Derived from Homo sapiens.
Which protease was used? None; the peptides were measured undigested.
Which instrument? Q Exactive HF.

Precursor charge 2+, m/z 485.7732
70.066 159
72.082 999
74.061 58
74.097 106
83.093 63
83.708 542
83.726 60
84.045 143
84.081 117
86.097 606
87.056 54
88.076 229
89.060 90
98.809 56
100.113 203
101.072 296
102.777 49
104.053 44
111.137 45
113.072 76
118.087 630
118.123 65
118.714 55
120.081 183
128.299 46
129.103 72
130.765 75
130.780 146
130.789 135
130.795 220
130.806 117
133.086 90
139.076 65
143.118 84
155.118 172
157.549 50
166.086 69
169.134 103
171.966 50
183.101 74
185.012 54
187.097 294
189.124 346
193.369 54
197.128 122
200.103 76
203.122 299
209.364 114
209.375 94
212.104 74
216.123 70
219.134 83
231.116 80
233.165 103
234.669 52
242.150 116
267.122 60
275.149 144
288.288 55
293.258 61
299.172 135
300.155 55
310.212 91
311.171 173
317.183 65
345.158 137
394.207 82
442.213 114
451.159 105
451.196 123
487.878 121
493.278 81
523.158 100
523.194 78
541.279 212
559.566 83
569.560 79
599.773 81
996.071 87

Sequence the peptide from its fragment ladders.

Precursor: m/z 485.7732; charge: 2+; neutral mass: 969.532 Da.

From a start of water plus a proton (19.018), the y ions read from the C-terminal end:
y1 118.087: +99.069 = V
y2 189.124: +71.037 = A
y3 317.183: +128.059 = Q
From the last y ion up to MH+: 653.36 = unidentified residues

b ladder, read from the N-terminal end, beginning with a proton (1.007):
b2 231.116: +230.109 = a gap consistent with E + T, or M + V
b3 345.158: +114.042 = N
b4 442.213: +97.055 = P
b5 541.279: +99.066 = V

Given the precursor mass, the b ion at 541.279 and the y ion at 317.183 break bonds that are 113.08 apart: L/I

The steps fix [gap 230.109]NPVLQAV, where a mass stands for residues that they leave open. Leu and Ile weigh the same, so both are written L.

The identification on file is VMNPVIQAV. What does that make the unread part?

Gap 230.109 -> VM (230.109)
Peptide mass: 969.532 Da (calculated).

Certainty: 0.99
Peak labels: {"immonium P": 70.07, "immonium V": 72.08, "immonium Q-NH3": 84.05, "immonium L/I": 86.10, "immonium N": 87.06, "immonium Q": 101.07, "immonium M": 104.05, "y1": 118.09, "y2": 189.12, "a2": 203.12, "b2": 231.12, "y3-H2O": 299.17, "y3-NH3": 300.16, "internal PVI": 310.21, "internal NPV": 311.17, "y3": 317.18, "b3": 345.16, "b4": 442.21, "b5": 541.28}